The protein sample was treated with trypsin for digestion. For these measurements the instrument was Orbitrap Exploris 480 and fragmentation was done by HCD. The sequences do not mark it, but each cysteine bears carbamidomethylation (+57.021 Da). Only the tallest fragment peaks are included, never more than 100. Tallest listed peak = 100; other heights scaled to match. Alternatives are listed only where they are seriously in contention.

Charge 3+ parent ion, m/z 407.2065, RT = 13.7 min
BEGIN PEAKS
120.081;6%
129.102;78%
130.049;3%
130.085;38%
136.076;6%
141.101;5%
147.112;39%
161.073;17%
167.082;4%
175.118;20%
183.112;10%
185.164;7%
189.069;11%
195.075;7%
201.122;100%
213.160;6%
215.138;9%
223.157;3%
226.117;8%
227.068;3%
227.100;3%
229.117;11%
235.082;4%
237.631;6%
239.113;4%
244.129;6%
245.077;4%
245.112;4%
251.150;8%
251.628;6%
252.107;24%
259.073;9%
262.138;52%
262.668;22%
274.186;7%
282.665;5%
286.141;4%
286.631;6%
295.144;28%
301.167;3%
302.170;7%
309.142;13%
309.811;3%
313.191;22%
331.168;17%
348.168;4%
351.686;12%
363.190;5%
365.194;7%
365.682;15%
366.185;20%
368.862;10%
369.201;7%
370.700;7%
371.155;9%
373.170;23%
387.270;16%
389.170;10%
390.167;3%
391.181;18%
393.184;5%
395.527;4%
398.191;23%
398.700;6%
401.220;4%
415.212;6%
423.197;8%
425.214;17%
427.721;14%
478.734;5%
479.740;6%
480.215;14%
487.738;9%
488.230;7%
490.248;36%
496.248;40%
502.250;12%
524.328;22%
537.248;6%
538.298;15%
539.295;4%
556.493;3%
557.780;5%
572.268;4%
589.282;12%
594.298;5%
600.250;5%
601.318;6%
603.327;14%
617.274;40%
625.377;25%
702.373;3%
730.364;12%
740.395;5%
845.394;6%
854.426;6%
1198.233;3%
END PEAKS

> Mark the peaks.
147.112 [y1 +K], 262.138 [y2 +D], 391.181 [y3 +E], 490.248 [y4 +V], 603.327 [y5 +L], 302.170 [y5++], 740.395 [y6 +H], 370.700 [y6++], 854.426 [y7 +N], 427.721 [y7++], 496.248 [y8++ +H], 331.168 [y8+++], 368.862 [y9+++ +L], 229.117 [b2 +DL], 480.215 [b4 +HN], 617.274 [b5 +H], 309.142 [b5++], 730.364 [b6 +L], 365.682 [b6++], 415.212 [b7++ +V], 479.740 [b8++ +E], 537.248 [b9++ +D], 129.102 [y1-H2O], 130.085 [y1-NH3], 244.129 [y2-H2O], 245.112 [y2-NH3], 373.170 [y3-H2O], 487.738 [y8-NH3++], 348.168 [b3-H2O], 600.250 [b5-NH3], 201.122 [a2], 589.282 [a5], 185.164 [int. LV-CO], 213.160 [int. LV], 245.077 [int. ED], 251.150 [int. LH], 252.107 [int. HN], 365.194 [int. LHN], 502.250 [int. LHNH]

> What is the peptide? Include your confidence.
DLHNHLVEDK
Certainty: 99%